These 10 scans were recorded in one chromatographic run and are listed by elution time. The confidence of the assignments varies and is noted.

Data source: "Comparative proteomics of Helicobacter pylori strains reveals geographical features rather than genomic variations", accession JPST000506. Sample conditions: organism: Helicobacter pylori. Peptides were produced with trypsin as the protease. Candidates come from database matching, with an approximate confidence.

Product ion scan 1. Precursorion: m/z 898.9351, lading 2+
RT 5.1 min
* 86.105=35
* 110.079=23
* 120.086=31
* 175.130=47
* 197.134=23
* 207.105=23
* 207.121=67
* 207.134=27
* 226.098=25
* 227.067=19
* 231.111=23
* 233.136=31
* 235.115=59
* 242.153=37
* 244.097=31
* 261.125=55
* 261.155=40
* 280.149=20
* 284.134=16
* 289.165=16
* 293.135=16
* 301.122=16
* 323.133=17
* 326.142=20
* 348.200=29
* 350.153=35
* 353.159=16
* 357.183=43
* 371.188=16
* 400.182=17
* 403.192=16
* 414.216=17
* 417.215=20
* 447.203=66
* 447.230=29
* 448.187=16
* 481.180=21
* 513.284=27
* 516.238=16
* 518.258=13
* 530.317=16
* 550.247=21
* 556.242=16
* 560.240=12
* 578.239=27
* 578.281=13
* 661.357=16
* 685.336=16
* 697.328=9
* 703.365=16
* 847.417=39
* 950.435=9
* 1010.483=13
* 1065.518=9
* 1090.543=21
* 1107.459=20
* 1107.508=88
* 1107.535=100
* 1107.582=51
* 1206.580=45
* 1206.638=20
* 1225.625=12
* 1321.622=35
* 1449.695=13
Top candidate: SFLQDVPYWMLQNR 99%
Error: -8.9 ppm
Specificity: one end was not made by the enzyme
Ion assignments: 1107.535: y8, 847.417: y6, 1321.622: y10, 513.284: y4-NH3, 417.215: y3, 289.165: y2, 661.357: y5, 1010.483: y7, 1449.695: y11

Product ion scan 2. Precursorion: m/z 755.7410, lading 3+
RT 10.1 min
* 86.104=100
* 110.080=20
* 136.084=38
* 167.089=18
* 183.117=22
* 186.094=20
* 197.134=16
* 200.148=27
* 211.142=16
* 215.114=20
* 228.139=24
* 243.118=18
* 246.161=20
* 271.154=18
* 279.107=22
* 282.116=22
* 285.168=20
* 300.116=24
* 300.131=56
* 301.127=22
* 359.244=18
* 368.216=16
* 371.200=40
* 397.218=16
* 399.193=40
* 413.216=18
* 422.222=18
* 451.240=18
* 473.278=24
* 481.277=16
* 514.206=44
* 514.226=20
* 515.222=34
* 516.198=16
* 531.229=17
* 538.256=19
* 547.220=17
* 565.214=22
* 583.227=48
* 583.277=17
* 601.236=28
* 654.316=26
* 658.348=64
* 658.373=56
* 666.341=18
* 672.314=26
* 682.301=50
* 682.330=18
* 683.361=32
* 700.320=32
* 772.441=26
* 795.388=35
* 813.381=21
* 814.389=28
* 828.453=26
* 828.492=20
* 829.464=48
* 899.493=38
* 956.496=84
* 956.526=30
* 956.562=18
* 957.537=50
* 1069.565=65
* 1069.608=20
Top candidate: PSDVDSVILGNVLGAGLGQNIAR 99%
Error: -5.0 ppm
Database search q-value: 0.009
Ion assignments: 658.373: y6, 682.301: b7-H2O, 583.227: b6-H2O, 514.206: b5, 399.193: b4, 899.493: y9, 795.388: b8-H2O, 700.320: b7, 956.526: y10, 601.236: b6, 828.453: y8, 672.314: a7, 300.116: b3, 473.278: y4, 813.381: b8, 1069.608: y11, 359.244: y3

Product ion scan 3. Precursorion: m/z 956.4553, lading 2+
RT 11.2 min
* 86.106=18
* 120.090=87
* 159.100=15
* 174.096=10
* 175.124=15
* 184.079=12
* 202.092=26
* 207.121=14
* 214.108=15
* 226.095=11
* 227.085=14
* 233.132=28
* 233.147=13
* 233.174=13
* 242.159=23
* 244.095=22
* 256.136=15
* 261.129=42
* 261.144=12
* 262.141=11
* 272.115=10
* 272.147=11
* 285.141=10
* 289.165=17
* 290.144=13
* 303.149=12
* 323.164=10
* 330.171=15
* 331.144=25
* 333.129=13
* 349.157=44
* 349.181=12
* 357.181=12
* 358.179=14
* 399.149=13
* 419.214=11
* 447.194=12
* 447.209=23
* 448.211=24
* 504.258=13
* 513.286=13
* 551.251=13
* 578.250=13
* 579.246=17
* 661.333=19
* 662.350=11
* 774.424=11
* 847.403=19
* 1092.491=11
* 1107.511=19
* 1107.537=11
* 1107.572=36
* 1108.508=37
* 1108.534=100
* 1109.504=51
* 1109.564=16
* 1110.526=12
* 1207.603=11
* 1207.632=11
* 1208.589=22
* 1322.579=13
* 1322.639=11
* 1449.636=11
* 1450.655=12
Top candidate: NSFLQDVPYWMLQ(deam)NR 60%; else NSFLQDVPYWMLQN(deam)R 15%
Ion assignments, taking the likeliest candidate: 1108.534: y8, 349.157: b3, 331.144: b3-H2O, 847.403: y13-NH3++, 289.165: y2, 513.286: y4-H2O, 1207.603: y9, 1322.639: y10

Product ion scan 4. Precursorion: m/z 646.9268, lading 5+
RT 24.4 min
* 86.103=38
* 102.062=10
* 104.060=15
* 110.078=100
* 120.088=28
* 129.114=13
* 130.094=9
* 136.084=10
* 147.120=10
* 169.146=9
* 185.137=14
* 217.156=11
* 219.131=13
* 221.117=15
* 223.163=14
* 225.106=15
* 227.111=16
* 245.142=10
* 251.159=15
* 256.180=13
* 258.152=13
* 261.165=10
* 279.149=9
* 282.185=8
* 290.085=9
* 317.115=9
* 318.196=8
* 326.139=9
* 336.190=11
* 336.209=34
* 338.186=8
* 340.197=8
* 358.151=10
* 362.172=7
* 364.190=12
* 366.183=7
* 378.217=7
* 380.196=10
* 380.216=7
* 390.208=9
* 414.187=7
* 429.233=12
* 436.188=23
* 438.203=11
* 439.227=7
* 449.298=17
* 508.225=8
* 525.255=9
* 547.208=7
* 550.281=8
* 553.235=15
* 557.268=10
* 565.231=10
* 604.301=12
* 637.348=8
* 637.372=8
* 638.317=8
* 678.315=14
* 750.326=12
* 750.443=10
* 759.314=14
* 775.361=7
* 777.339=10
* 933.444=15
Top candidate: VVHLMGLMSDGGVHSHIEHFIALALEC(cam)EK selected as M+1 60%
Ion assignments: 336.209: b3, 436.188: y3, 678.315: y5, 565.231: y4, 750.443: b7, 637.348: b6, 318.196: b3-H2O, 547.208: y4-H2O

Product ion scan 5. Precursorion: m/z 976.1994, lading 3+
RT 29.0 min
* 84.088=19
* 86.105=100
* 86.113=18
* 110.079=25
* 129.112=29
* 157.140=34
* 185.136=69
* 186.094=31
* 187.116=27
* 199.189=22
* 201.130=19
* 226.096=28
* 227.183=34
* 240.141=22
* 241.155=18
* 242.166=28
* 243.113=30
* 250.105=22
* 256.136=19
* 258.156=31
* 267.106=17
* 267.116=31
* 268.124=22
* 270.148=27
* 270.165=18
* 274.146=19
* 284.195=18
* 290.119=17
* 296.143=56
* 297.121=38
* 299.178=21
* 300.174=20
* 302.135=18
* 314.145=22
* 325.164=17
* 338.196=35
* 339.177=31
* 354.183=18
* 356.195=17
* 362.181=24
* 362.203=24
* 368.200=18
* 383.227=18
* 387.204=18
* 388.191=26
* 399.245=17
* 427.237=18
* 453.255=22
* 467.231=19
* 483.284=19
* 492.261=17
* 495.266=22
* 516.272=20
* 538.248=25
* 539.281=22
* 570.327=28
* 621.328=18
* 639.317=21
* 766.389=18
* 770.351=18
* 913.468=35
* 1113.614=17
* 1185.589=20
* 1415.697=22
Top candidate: SVTVLAEPNRNAGVSLGEILTQVSKNTK selected as M+1 45%
Ion assignments: 129.112: R immonium, 270.148: b3-H2O, 362.203: y3, 453.255: y8++, 1113.614: y21++

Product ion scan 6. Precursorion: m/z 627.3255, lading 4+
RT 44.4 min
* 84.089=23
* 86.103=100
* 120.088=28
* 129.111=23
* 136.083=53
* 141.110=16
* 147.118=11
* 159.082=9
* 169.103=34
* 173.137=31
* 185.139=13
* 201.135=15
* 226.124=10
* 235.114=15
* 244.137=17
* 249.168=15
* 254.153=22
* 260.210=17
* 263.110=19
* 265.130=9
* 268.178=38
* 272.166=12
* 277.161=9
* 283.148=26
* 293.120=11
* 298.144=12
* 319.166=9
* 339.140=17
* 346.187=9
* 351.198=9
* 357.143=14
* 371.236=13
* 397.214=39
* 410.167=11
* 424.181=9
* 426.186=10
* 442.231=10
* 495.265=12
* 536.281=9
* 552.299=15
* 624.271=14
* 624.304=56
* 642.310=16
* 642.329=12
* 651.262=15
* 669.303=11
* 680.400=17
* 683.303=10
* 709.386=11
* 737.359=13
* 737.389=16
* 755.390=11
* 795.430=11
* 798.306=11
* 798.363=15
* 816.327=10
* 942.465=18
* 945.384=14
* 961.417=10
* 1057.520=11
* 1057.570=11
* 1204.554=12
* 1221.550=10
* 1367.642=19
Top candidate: PAVESGTIIASIYFDFDKYEIK 90%
Error: +2.0 ppm
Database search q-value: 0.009
Ion assignments: 624.304: b7-H2O, 397.214: b4, 1367.642: y10, 680.400: y5, 737.389: b8-H2O, 642.310: b7, 552.299: y4, 371.236: y3-H2O, 755.390: b8, 795.430: y6, 1057.520: y8

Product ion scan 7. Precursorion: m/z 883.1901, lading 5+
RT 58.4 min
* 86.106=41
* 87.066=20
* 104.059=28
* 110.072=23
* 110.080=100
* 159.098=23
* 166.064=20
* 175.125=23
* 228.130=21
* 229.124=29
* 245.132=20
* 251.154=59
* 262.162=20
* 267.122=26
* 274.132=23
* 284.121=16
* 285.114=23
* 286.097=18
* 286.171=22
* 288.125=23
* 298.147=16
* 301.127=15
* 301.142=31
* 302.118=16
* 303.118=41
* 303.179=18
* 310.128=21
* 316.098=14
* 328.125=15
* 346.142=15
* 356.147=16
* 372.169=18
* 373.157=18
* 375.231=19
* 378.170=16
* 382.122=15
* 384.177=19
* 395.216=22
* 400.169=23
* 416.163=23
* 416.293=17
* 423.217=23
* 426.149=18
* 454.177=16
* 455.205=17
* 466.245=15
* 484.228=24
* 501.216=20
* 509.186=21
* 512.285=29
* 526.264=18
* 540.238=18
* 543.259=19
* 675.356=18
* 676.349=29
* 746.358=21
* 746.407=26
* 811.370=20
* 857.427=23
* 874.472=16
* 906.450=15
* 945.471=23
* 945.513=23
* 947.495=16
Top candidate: unassigned

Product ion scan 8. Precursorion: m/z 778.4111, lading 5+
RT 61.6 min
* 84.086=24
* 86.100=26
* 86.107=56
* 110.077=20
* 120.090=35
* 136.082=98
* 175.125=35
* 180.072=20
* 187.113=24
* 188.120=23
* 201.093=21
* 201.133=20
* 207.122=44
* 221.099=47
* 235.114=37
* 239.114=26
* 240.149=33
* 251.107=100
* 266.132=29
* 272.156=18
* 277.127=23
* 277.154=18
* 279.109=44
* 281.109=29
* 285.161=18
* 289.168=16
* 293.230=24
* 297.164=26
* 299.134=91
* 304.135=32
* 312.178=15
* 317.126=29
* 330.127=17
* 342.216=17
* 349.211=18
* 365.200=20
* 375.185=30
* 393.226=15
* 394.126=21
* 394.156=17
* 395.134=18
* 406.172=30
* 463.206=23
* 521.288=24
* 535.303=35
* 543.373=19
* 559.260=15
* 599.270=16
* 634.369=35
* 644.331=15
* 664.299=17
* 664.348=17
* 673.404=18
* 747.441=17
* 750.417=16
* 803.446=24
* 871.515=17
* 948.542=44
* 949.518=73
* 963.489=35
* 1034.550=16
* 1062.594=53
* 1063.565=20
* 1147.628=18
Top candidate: unidentified

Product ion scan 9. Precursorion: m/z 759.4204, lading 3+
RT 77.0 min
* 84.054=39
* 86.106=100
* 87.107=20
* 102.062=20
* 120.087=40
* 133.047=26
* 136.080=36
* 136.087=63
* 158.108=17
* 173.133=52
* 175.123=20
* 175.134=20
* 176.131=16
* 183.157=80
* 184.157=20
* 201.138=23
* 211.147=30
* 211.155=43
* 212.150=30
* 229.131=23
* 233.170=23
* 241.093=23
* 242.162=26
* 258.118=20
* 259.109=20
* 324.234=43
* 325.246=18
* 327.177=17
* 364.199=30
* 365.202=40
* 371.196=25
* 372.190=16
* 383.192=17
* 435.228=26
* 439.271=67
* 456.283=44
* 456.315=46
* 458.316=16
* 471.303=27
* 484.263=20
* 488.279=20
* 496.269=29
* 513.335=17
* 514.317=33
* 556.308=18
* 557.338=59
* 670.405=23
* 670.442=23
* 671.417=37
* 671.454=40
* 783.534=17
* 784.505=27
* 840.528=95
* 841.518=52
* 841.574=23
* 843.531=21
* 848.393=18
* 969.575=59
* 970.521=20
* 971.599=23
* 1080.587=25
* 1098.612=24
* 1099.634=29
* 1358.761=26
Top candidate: SIYAC(cam)PILFLQ(deam)EGILTPIAR 65%; else SIYAC(cam)PILFLQEGILTPIAR selected as M+1 20%
Protein: CTP synthase (pyrG, O25116)
Ion assignments, taking the likeliest candidate: 840.528: y8, 439.271: y4-NH3, 969.575: y9, 557.338: y5, 435.228: b4, 1358.761: y12, 1098.612: y10, 229.131: y2-NH3

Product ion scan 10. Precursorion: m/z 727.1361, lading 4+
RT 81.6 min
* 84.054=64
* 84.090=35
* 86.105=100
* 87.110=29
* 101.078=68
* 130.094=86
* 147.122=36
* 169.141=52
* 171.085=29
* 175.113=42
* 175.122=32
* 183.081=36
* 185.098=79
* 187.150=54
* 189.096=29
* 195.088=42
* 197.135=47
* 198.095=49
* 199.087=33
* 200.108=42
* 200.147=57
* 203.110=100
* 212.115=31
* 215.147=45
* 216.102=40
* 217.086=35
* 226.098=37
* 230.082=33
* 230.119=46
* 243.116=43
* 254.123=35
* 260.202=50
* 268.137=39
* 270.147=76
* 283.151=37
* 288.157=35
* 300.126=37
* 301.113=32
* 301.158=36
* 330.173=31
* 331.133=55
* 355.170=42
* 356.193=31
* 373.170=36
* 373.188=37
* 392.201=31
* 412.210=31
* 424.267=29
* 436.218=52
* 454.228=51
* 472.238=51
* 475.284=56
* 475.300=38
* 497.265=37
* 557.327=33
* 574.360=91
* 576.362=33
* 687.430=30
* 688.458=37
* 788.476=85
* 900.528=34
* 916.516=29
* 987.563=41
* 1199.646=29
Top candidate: TTTSVIDTTNDAQNLLTQAQTIVNTLK selected as M+1 50%
Ion assignments: 574.360: y5, 788.476: y7, 475.284: y4, 472.238: b5-H2O, 373.170: b4-H2O, 557.327: y5-NH3, 687.430: y6, 1199.646: y11-NH3